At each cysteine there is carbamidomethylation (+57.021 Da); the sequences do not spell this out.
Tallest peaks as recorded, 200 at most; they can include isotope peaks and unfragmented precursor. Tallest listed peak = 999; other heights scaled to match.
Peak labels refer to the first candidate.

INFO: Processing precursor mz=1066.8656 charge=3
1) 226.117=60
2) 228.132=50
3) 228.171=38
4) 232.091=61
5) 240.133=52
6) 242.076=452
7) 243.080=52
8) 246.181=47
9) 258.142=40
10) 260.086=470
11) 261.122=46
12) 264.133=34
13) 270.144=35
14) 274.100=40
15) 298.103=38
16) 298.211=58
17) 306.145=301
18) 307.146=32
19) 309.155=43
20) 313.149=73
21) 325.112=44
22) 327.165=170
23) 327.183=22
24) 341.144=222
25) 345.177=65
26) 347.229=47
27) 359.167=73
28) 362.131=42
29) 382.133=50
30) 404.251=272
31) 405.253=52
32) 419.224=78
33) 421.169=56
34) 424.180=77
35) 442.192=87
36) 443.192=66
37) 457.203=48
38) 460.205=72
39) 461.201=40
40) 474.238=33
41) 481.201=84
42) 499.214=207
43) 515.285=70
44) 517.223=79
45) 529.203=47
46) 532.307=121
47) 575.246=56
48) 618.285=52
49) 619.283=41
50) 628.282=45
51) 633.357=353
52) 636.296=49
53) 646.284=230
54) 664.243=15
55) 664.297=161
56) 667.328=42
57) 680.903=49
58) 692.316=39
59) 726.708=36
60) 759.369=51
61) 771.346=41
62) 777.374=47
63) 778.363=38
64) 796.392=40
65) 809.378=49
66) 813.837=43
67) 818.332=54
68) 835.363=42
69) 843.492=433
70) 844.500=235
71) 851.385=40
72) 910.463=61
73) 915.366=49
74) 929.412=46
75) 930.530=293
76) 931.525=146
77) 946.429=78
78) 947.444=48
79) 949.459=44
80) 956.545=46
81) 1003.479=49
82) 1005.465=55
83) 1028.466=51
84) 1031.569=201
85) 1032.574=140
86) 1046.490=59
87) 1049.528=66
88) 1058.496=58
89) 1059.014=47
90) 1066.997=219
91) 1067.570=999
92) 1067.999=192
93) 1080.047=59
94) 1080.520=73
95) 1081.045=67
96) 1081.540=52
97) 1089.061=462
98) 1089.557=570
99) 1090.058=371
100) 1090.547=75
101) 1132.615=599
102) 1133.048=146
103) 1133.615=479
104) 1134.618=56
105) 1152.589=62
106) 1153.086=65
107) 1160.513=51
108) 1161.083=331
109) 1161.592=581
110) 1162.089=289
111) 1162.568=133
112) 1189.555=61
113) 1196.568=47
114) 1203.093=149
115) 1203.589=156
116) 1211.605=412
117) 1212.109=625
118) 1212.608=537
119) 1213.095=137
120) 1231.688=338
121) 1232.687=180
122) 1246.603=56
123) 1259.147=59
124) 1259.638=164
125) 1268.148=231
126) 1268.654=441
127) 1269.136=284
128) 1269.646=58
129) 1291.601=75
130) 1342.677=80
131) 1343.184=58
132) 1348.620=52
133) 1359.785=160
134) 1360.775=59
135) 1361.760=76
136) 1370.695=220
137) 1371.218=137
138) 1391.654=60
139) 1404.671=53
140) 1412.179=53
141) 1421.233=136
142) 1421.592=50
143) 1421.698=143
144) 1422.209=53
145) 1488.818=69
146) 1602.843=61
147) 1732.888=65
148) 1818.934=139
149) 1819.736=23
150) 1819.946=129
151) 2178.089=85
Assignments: 246.181 is y2, 347.229 is y3, 404.251 is y4, 532.307 is y5, 633.357 is y6, 843.492 is y8, 930.530 is y9, 1031.569 is y10, 1132.615 is y11, 1231.688 is y12, 1359.785 is y13, 1488.818 is y14, 1602.843 is y15, 1818.934 is y17, 1089.061 is y20^2, 1161.083 is y22^2, 1211.605 is y23^2, 1268.148 is y24^2, 260.086 is b3, 460.205 is b5, 517.223 is b6, 664.297 is b7, 777.374 is b8, 228.171 is y2-18, 515.285 is y5-17, 258.142 is y5-17^2, 1080.047 is y20-18^2, 1203.093 is y23-17^2, 1259.147 is y24-18^2, 1259.638 is y24-17^2, 242.076 is b3-18, 341.144 is b4-18, 442.192 is b5-18, 499.214 is b6-18, 646.284 is b7-18, 759.369 is b8-18, 232.091 is a3, 636.296 is a7, 306.145 is TGF internal, 345.177 is GSVT internal, 575.246 is PNFSE internal, 243.080 is b3-18 13C, 307.146 is TGF internal 13C, 405.253 is y4 13C, 844.500 is y8 13C, 931.525 is y9 13C, 1032.574 is y10 13C, 1089.557 is y20^2 13C, 1090.058 is y20^2 13C2, 1133.615 is y11 13C, 1134.618 is y11 13C2, 1161.592 is y22^2 13C, 1162.089 is y22^2 13C2, 1203.589 is y23-17^2 13C, 1212.109 is y23^2 13C, 1212.608 is y23^2 13C2, 1232.687 is y12 13C, 1268.654 is y24^2 13C, 1819.946 is y17 13C
Candidates, best first:
  DGSVTGFITGSPNFSENEKVTTSPITQGTVK (prob. 99%)
Mods: none | Chemical formula: C138H220N36O51 | Theoretical neutral mass: 3197.5728 Da | Intensity explained: 64% | Protein's organism: Phaeodactylum tricornutum | Precursor neutral mass: 3197.575 Da | Order not fixed by the main ion series: D1-S3, V4-T5, G10-S11, P12-F14, S15-E16, P24-I25, V30-K31

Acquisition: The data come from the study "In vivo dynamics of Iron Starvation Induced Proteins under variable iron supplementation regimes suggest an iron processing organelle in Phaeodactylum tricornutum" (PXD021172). Species of origin: Phaeodactylum tricornutum. The sample: material: cells. Proteins were cut into peptides with trypsin. The experiment used Q Exactive Plus as its mass spectrometer.